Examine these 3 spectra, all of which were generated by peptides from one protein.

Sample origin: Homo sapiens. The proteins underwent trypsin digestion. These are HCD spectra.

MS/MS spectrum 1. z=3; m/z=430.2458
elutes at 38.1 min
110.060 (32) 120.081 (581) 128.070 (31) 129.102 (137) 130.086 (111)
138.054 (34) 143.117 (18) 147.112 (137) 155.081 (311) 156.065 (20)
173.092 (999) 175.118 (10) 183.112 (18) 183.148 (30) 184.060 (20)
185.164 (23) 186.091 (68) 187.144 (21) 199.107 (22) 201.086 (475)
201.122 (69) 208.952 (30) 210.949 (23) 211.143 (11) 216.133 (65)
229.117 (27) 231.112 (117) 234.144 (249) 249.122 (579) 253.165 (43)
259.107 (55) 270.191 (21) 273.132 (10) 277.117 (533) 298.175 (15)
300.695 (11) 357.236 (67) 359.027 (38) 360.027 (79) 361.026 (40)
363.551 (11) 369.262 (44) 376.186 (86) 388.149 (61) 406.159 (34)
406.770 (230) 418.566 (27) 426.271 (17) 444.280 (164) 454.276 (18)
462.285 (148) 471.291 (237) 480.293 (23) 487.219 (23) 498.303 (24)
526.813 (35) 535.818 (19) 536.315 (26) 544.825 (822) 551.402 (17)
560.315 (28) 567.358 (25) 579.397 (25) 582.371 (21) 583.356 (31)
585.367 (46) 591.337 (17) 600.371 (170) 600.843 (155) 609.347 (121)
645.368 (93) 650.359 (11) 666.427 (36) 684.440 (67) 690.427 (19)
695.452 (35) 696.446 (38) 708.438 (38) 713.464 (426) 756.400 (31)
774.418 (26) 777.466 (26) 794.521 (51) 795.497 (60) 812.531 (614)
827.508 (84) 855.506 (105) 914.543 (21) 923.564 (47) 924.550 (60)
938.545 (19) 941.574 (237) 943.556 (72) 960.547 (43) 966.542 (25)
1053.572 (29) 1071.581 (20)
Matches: {"AEFQ[+0.9840]VLRPISK": "99%"}
Interpreted peaks: 147.112 (y1), 234.144 (y2), 444.280 (y4), 300.695 (y5 2+), 713.464 (y6), 357.236 (y6 2+), 812.531 (y7), 406.770 (y7 2+), 941.574 (y8), 471.291 (y8 2+), 544.825 (y9 2+), 363.551 (y9 3+), 609.347 (y10 2+), 201.086 (b2), 129.102 (y1-H2O), 130.086 (y1-NH3), 216.133 (y2-H2O), 426.271 (y4-H2O), 582.371 (y5-H2O), 583.356 (y5-NH3), 695.452 (y6-H2O), 794.521 (y7-H2O), 923.564 (y8-H2O), 924.550 (y8-NH3), 462.285 (y8-H2O 2+), 535.818 (y9-H2O 2+), 536.315 (y9-NH3 2+), 173.092 (a2), 183.112 (internal IS-H2O), 183.148 (internal PI-CO), 201.122 (internal IS), 211.143 (internal PI), 229.117 (internal Q[+0.9840]V), 249.122 (internal EF-CO), 259.107 (internal EF-H2O), 270.191 (internal LR), 277.117 (internal EF), 298.175 (internal PIS), 369.262 (internal VLR), 376.186 (internal FQ[+0.9840]V), 388.149 (internal EFQ[+0.9840]-H2O), 406.159 (internal EFQ[+0.9840]), 454.276 (internal RPIS), 498.303 (internal Q[+0.9840]VLR), 120.081 (Imm-F)

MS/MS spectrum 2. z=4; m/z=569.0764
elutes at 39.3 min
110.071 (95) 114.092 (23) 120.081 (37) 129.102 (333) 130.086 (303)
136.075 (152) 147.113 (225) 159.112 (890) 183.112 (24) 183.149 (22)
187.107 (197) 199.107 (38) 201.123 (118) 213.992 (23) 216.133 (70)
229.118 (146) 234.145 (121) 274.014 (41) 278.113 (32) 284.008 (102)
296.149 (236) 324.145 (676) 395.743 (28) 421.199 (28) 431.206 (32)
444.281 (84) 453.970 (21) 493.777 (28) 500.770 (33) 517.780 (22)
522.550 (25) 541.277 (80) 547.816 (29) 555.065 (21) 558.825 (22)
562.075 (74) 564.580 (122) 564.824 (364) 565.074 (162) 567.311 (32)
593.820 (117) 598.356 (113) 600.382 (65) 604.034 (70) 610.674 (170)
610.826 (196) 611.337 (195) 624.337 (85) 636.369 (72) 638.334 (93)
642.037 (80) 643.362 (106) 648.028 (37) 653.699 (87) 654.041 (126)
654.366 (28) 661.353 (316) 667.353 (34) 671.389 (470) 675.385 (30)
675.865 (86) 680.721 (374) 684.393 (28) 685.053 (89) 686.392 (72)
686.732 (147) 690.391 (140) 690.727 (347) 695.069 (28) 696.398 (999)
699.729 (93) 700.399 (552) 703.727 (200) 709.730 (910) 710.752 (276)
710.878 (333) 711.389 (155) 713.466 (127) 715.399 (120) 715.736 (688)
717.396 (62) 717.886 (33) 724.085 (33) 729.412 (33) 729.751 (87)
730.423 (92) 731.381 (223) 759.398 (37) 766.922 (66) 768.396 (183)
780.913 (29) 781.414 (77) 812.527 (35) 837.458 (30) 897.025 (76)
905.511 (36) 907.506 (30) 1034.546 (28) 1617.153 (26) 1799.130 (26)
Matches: {"SVYNPRIRAEFQVLRPISK": "99%"}
Interpreted peaks: 147.113 (y1), 234.145 (y2), 444.281 (y4), 600.382 (y5), 713.466 (y6), 812.527 (y7), 604.034 (y15 3+), 696.398 (y17 3+), 522.550 (y17 4+), 187.107 (b2), 493.777 (b8 2+), 593.820 (b10 2+), 667.353 (b11 2+), 731.381 (b12 2+), 780.913 (b13 2+), 837.458 (b14 2+), 610.674 (b15 3+), 680.721 (b17 3+), 709.730 (b18 3+), 129.102 (y1-H2O), 130.086 (y1-NH3), 216.133 (y2-H2O), 897.025 (y15-NH3 2+), 159.112 (a2), 564.824 (precursor-NH3 4+), 183.112 (internal IS-H2O), 201.123 (internal IS), 278.113 (internal YN), 120.081 (Imm-F), 136.075 (Imm-Y), 565.074 (precursor-NH3 4+ iso1)

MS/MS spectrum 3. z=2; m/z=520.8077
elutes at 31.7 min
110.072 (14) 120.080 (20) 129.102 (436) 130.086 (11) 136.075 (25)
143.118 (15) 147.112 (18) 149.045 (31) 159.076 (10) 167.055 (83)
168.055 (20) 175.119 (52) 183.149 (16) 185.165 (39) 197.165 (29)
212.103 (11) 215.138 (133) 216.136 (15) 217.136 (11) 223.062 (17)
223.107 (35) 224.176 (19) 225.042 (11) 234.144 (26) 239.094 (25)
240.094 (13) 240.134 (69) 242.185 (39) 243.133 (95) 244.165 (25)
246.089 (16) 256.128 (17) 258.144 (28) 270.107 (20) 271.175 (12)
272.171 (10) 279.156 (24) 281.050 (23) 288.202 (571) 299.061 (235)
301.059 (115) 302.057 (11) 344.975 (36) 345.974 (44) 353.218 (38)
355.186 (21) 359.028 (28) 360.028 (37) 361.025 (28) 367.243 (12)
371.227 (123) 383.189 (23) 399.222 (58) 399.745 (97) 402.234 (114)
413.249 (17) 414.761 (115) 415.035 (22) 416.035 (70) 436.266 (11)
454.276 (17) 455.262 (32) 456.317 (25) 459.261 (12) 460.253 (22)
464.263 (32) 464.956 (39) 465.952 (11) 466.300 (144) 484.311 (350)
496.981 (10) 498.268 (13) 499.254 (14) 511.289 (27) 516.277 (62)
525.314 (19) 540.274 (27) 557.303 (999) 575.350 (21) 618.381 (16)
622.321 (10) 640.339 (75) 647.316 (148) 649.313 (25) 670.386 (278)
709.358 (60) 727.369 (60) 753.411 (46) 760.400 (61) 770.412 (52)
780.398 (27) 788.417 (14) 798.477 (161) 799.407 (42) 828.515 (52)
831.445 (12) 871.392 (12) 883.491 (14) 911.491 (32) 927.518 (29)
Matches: {"LEKLPGDLR": "99%"}
Interpreted peaks: 175.119 (y1), 288.202 (y2), 460.253 (y4), 557.303 (y5), 279.156 (y5 2+), 670.386 (y6), 798.477 (y7), 399.745 (y7 2+), 927.518 (y8), 464.263 (y8 2+), 243.133 (b2), 371.227 (b3), 484.311 (b4), 753.411 (b7), 271.175 (y2-NH3), 540.274 (y5-NH3), 455.262 (y8-H2O 2+), 353.218 (b3-H2O), 466.300 (b4-H2O), 234.144 (b4-NH3 2+), 215.138 (a2), 456.317 (a4), 240.134 (internal EK-H2O), 242.185 (internal KL), 258.144 (internal EK), 270.107 (internal PGD), 383.189 (internal LPGD)

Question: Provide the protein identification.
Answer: ATP-dependent RNA helicase homolog DQX1 (DQX1, Q8TE96).

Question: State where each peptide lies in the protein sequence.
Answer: LEKLPGDLR (191-199), SVYNPRIRAEFQVLRPISK (348-366), AEFQVLRPISK (356-366).

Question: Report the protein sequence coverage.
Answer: Coverage 4% (28/717 residues).